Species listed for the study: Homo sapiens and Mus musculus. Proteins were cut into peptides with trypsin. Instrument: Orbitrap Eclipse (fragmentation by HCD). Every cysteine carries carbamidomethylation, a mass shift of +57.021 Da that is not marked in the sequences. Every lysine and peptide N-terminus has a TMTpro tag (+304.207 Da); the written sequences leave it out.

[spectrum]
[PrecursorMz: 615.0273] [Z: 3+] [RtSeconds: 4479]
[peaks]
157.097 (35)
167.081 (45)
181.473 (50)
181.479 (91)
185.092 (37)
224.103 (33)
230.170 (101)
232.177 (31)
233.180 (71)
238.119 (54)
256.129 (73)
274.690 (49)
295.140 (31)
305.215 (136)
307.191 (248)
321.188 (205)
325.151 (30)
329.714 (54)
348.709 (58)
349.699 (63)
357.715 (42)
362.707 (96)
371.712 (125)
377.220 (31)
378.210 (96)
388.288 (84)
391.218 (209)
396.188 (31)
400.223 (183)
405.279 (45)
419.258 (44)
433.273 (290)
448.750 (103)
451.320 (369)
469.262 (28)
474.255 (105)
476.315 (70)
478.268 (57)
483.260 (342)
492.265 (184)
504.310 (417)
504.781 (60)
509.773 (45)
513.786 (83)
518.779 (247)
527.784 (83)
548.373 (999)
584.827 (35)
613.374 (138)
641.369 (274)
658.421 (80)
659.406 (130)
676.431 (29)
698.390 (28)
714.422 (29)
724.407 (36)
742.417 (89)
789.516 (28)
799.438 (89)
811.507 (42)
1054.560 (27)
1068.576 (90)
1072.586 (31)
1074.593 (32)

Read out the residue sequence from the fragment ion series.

Taking the precursor at m/z 615.0273 with its charge of 3+, we get a neutral mass of 1842.060 Da.

Stepping through the y ions from the C-terminus, beginning from water plus a proton (19.018):
y1 451.320: +432.302 = K(+304.21)
y2 548.373: +97.053 = P
y3 676.431: +128.058 = Q
y4 789.516: +113.085 = L/I
From the final y ion to the full peptide (MH+): 1053.55 = residues left unassigned

b ladder as read from the N-terminus, with a proton (1.007) as the base:
b1 433.273: +432.266 = Q with the terminal +304.21
b2 504.310: +71.037 = A
b3 641.369: +137.059 = H
b4 742.417: +101.048 = T
b5 799.438: +57.021 = G
b? 1054.560: +255.122 = residues left unassigned

The steps fix QAHTG<255.122>LQPK, where a mass stands for residues that they leave open. L stands for leucine or isoleucine, which have the same mass.

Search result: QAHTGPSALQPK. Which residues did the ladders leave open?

255.122 = PSA (calculated 255.122)
Its calculated mass is 1842.061 Da, and the precursor gives 1842.060.

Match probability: 0.99
Peak identities:
  157.097 PS-CO internal
  167.081 PS-H2O internal
  185.092 PS internal
  238.119 TGP-H2O internal
  256.129 TGP internal
  274.690 y2++
  305.215 tag ion
  321.188 b3++
  362.707 b4-H2O++
  371.712 b4++
  391.218 b5-H2O++
  400.223 b5++
  405.279 a1
  433.273 b1
  448.750 b6++
  451.320 y1
  476.315 a2
  483.260 b7-H2O++
  492.265 b7++
  504.310 b2
  518.779 b8-H2O++
  527.784 b8++
  548.373 y2
  613.374 a3
  641.369 b3
  658.421 y3-H2O
  659.406 y3-NH3
  676.431 y3
  714.422 a4
  724.407 b4-H2O
  742.417 b4
  789.516 y4
  799.438 b5
  1054.560 b8